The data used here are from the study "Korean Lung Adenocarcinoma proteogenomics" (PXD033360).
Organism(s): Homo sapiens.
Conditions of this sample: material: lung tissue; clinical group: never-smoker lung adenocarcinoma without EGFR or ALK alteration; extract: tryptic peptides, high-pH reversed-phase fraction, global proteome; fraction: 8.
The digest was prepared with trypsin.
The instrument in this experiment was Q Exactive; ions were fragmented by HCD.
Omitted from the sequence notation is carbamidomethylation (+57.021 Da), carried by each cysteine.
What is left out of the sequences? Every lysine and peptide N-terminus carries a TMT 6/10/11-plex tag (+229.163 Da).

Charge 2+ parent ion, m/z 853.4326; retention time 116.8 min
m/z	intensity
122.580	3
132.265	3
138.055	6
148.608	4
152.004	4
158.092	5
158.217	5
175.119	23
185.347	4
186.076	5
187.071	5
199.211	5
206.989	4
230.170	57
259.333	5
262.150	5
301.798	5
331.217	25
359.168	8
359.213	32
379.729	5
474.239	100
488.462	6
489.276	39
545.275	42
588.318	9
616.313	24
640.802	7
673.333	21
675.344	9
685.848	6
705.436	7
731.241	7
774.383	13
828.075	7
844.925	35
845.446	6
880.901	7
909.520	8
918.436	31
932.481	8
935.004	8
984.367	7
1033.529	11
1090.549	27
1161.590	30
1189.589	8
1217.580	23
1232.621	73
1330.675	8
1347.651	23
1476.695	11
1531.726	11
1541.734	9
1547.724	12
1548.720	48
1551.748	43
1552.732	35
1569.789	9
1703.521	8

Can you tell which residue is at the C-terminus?
Arginine, symbol R.

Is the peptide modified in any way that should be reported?
No, nothing to report.

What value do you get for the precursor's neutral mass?
The expression (m/z − 1.00728) × 2 evaluates to 1704.851 Da.

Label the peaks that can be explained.
  175.119 y1 +R
  262.150 y2 +S
  489.276 y4 +LN
  675.344 y6 +GE
  845.446 y8 +GL
  932.481 y9 +S
  1033.529 y10 +T
  1090.549 y11 +G
  1161.590 y12 +A
  1232.621 y13 +A
  1347.651 y14 +D
  359.213 b1 +E
  474.239 b2 +D
  545.275 b3 +A
  616.313 b4 +A
  673.333 b5 +G
  774.383 b6 +T
  918.436 b8 +SG
  1217.580 b11 +LGE
  1330.675 b12 +L
  1531.726 b14 +NS
  158.092 y1-NH3
  359.168 y3-NH3
  331.217 a1
  588.318 a4
  1189.589 a11
  844.925 p-NH3(2+)
  187.071 DA internal
  230.170 intact tag

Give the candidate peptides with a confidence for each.
  EDAAGTSGLGELNSR [0.99]

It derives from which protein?
G patch domain-containing protein 4 (GPATCH4, Q5T3I0), residues 266 to 280.

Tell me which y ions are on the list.
y1, y2, y4, y6, y8, y9, y10, y11, y12, y13 and y14.